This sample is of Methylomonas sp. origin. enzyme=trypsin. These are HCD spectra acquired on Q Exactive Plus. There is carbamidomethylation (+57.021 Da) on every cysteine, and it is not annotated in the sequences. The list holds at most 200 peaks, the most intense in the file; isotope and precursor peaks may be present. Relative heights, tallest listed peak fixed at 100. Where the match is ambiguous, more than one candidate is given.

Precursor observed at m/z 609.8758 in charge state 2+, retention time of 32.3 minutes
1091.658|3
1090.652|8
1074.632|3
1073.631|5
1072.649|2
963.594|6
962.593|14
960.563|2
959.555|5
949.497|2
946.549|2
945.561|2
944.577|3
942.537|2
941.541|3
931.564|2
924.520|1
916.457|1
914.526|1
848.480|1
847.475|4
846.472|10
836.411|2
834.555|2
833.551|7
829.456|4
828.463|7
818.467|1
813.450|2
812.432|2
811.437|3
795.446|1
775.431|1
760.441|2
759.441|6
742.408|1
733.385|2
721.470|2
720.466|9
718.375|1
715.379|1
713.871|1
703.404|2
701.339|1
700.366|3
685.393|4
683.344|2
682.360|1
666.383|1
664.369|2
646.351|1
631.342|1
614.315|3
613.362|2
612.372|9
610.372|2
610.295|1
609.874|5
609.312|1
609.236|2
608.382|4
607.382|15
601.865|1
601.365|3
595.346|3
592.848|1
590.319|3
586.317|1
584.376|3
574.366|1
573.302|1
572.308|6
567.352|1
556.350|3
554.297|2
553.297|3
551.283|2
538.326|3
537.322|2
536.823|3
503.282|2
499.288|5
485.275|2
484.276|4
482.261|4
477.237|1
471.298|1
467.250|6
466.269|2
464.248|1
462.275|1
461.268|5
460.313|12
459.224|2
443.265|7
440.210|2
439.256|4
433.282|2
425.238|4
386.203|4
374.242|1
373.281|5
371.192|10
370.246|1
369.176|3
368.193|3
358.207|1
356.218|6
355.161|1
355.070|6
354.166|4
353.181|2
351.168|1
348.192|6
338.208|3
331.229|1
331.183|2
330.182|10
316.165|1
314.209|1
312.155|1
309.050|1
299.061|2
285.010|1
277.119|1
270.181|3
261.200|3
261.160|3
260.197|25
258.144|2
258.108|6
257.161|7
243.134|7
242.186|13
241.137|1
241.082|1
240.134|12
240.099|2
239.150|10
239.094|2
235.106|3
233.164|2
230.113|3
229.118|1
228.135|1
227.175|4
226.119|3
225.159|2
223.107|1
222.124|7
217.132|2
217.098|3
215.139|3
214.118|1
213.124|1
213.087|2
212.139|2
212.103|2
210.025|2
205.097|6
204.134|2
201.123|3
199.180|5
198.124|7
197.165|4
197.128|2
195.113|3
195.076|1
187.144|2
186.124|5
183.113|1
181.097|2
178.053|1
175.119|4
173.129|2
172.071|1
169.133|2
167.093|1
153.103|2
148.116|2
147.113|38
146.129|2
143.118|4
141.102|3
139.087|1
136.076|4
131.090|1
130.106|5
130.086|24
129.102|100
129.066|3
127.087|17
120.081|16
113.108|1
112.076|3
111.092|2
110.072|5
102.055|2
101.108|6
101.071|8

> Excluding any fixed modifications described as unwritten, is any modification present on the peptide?
No, there is none to report.

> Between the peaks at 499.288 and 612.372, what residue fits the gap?
Spacing 113.084 -> leucine or isoleucine (L/I), residue mass 113.084.

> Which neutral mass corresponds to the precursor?
With 1.00728 as the proton mass, (m/z − 1.00728) × 2 = 1217.737 Da.

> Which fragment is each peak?
- y1 +K, 147.11
- y2 +L, 260.20
- y3 +I, 373.28
- y4 +S, 460.31
- y5 +F, 607.38
- y6 +I, 720.47
- y7 +L, 833.55
- y8 +E, 962.59
- y9 +Q, 1090.65
- b2 +KQ, 257.16
- b3 +E, 386.20
- b4 +L, 499.29
- b5 +I, 612.37
- b6 +F, 759.44
- b7 +S, 846.47
- b8 +I, 959.56
- b9 +L, 1072.65
- b9^2, 536.82
- y1-18, 129.10
- y1-17, 130.09
- y2-18, 242.19
- y8-18, 944.58
- y8-17, 945.56
- y9-17, 1073.63
- b2-18, 239.15
- b2-17, 240.13
- b3-18, 368.19
- b3-17, 369.18
- b4-17, 482.26
- b5-17, 595.35
- b6-17, 742.41
- b7-18, 828.46
- b8-18, 941.54
- a1, 101.11
- a3, 358.21
- a5, 584.38
- a8, 931.56
- parent-17^2, 601.37
- parent^2, 609.87
- SI-28 internal, 173.13
- SI-18 internal, 183.11
- LI-28 internal, 199.18
- SI internal, 201.12
- EL-28 internal, 215.14
- FS-18 internal, 217.10
- LI internal, 227.18
- QE-28 internal, 230.11
- IF-28 internal, 233.16
- FS internal, 235.11
- QE-18 internal, 240.10
- EL internal, 243.13
- QE internal, 258.11
- IF internal, 261.16
- SIL internal, 314.21
- IFS-18 internal, 330.18
- ELI-18 internal, 338.21
- IFS internal, 348.19
- QEL-18 internal, 353.18
- ELI internal, 356.22
- QEL internal, 371.19
- LIF internal, 374.24
- QELI internal, 484.28
- immonium Q, 101.07
- immonium E, 102.06
- immonium F, 120.08
- y1-18+i, 130.11
- y1-17+i, 131.09
- y1+i, 148.12
- b2-17+i, 241.14
- y2+i, 261.20
- IFS-18 internal+i, 331.18
- QELI internal+i, 485.28
- b9^2+i, 537.32
- parent-17^2+i, 601.87
- y5+i, 608.38
- parent^2+i, 610.37
- y6+i, 721.47
- b6+i, 760.44
- y7+i, 834.56
- b7+i, 847.48
- b7+2i, 848.48
- b8-18+i, 942.54
- b8+i, 960.56
- y8+i, 963.59
- y9-17+i, 1074.63
- y9+i, 1091.66

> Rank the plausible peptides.
KQELIFSILK (near certain)